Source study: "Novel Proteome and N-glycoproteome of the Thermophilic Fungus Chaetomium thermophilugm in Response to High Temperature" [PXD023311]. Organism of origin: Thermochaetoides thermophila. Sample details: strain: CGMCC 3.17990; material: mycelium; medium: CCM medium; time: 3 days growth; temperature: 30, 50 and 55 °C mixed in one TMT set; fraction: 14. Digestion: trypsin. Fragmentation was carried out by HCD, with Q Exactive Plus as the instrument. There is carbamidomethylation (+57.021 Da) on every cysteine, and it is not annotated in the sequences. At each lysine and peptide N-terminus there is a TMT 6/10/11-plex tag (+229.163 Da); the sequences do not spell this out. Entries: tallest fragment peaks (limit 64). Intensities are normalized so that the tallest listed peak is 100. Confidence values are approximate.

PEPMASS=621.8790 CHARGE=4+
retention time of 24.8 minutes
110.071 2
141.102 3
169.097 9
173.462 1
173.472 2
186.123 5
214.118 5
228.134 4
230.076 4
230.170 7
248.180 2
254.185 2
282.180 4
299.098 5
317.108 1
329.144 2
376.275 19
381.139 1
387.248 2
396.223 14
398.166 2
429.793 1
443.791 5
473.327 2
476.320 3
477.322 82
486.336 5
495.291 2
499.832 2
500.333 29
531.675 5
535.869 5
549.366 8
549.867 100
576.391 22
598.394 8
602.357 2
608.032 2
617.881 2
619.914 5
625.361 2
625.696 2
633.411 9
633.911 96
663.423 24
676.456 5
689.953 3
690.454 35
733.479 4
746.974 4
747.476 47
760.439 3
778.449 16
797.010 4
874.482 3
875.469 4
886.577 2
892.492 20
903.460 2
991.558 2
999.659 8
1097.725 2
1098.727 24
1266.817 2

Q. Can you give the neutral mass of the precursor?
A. 2483.487 Da [(m/z − 1.00728) × 4].

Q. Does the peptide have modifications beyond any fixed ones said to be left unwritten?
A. The answer is no.

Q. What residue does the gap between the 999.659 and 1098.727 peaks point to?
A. The gap amounts to 99.068; the matching residue is valine (V) at residue mass 99.068.

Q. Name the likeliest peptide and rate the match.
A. KGELLVPAINVNDSVTK
Probability correct: 0.99
Could also be: none

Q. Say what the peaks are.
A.
376.275,y1
477.322,y2
576.391,y3
663.423,y4
778.449,y5
892.492,y6
991.558,y7
387.248,b3(2+)
886.577,b4
443.791,b4(2+)
999.659,b5
500.333,b5(2+)
1098.727,b6
549.867,b6(2+)
598.394,b7(2+)
1266.817,b8
633.911,b8(2+)
690.454,b9(2+)
747.476,b10(2+)
797.010,b11(2+)
760.439,y5-18
874.482,y6-18
875.469,y6-17
141.102,PA-28 internal
169.097,PA internal
186.123,NV-28 internal
214.118,NV internal
228.134,IN internal
230.076,ND internal
282.180,PAI internal
299.098,NDS-18 internal
317.108,NDS internal
329.144,VND internal
396.223,PAIN internal
495.291,PAINV internal
230.170,intact tag

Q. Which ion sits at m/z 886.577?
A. The ion b4 gives the peak at m/z 886.577; it corresponds to the first 4 residues (KGEL), charge 1+.